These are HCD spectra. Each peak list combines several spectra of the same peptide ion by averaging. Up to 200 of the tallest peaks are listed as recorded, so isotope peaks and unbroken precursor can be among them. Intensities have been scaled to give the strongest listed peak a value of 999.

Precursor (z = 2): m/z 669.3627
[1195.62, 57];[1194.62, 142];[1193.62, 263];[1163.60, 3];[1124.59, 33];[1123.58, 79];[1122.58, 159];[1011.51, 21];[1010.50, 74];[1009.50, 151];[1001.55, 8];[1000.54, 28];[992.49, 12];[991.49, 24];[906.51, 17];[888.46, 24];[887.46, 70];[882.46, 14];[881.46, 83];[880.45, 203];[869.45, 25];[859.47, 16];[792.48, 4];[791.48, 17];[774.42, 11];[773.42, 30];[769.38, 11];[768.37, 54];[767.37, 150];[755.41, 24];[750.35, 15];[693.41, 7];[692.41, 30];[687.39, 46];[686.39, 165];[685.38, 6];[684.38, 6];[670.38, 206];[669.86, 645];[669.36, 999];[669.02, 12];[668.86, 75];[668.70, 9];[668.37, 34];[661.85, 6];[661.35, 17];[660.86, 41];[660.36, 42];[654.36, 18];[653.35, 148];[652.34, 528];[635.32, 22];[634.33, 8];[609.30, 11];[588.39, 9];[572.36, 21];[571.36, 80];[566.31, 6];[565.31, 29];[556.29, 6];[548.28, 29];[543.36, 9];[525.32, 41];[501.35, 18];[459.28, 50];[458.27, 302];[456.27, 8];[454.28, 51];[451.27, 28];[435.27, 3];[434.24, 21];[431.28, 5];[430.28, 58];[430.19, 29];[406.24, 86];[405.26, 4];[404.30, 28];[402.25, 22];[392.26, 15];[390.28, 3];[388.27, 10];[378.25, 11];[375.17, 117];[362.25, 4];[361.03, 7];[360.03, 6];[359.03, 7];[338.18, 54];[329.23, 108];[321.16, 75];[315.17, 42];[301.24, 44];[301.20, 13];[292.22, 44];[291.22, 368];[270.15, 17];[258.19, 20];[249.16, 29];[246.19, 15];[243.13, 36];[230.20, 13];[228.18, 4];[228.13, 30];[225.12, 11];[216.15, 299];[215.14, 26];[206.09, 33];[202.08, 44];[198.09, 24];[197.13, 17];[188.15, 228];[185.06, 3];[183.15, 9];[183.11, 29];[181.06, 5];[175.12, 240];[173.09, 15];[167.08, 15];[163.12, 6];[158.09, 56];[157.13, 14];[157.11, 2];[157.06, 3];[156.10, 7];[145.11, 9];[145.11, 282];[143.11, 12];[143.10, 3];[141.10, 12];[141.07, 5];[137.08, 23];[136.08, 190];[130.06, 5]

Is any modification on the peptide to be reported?
Yes. The peptide carries the following: an iTRAQ 4-plex tag on the N-terminus.

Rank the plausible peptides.
[iTRAQ4plex]-ALELDSNLYR
Est. probability: 0.99

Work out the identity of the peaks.
136.08 Y immonium
137.08 Y immonium isotope
145.11 intact tag
157.11 y1-H2O
158.09 y1-NH3
175.12 y1
188.15 a1
202.08 int SN
215.14 int LE-CO
216.15 b1
225.12 int LE-H2O
228.13 int NL
243.13 int LE
301.24 a2
315.17 int SNL
321.16 y2-NH3
329.23 b2
338.18 y2
430.19 int LDSN
430.28 a3
431.28 a3 isotope
434.24 y3-NH3
451.27 y3
458.27 b3
459.28 b3 isotope
543.36 a4
548.28 y4-NH3
565.31 y4
566.31 y4 isotope
571.36 b4
572.36 b4 isotope
634.33 y5-H2O
635.32 y5-NH3
652.34 y5
653.35 y5 isotope
654.36 y5 2nd isotope
660.36 p-H2O^2+
660.86 p-H2O^2+ isotope
661.35 p-H2O^2+ 2nd isotope
661.85 p-H2O^2+ 3rd isotope
669.36 p^2+
669.86 p^2+ isotope
686.39 b5
687.39 b5 isotope
750.35 y6-NH3
755.41 b6-H2O
767.37 y6
768.37 y6 isotope
769.38 y6 2nd isotope
773.42 b6
774.42 b6 isotope
859.47 a7
869.45 b7-H2O
880.45 y7
881.46 y7 isotope
882.46 y7 2nd isotope
887.46 b7
888.46 b7 isotope
991.49 y8-H2O
992.49 y8-H2O isotope
1000.54 b8
1001.55 b8 isotope
1009.50 y8
1010.50 y8 isotope
1011.51 y8 2nd isotope
1122.58 y9
1123.58 y9 isotope
1124.59 y9 2nd isotope
1163.60 b9

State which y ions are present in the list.
y1, y2, y3, y4, y5, y6, y7, y8 and y9.